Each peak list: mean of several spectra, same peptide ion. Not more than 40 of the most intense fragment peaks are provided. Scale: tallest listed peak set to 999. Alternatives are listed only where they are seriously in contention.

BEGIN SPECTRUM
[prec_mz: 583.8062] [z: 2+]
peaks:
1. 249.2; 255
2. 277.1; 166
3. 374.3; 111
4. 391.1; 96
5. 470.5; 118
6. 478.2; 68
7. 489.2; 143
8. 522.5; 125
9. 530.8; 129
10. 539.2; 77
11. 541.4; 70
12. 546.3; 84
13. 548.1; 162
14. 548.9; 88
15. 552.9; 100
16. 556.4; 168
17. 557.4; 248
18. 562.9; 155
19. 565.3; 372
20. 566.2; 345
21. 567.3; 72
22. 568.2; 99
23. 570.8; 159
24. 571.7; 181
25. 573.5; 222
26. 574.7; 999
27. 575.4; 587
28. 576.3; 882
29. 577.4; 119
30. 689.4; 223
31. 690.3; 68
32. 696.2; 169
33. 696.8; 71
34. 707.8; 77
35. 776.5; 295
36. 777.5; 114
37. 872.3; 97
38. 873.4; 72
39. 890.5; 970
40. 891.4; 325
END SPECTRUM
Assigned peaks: a2 249.2, b2 277.1, y3 374.3, b3 391.1, b4 478.2, y4 489.2, precursor-H2O^2 574.7, y5 576.3, y5+i 577.4, y6 689.4, y6+i 690.3, y7 776.5, y7+i 777.5, y8 890.5, y8+i 891.4
Assignment: YLNSISDLNK 99%
Mods: none | Molecular formula: C51H83N13O18 | Calculated mass: 1165.5979 Da | Matched intensity: 54% | Protein match: Putative Rho GTPase-activating protein C1565.02c (SPAC1565.02c, Q9P3B1)

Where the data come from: Derived from Schizosaccharomyces pombe. How were the ions fragmented? By CID. Fragment m/z values are accurate only to about 0.5.